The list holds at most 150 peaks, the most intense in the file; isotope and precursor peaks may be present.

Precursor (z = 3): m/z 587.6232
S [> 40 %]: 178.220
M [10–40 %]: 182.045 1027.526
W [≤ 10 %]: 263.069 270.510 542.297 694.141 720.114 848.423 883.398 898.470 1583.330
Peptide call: DM[Oxidation]TTGIVENK[GG]FTFK (0.90)
Monoisotopic mass: 1759.8451 Da | Error: +1.5 ppm | Matched intensity: 19% | Bond coverage: 4 of 13 | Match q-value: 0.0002 | From protein: Guanine nucleotide-binding protein G(z) subunit alpha (GNAZ, P19086) | Position in protein: 180-193 | Precursor neutral mass: 1759.848 Da
Peaks accounted for:
mz,ion
542.297,y4+
898.470,y6+
1027.526,y7+
263.069,b2+

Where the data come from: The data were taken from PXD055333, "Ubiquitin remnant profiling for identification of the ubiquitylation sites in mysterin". Sample origin: Homo sapiens. Sample conditions: strain: HEK293T; material: cells; extract: K-ε-GG ubiquitin remnant peptide enrichment. Digest: trypsin. The measurements used Orbitrap Fusion Lumos as the mass spectrometer and HCD for fragmentation.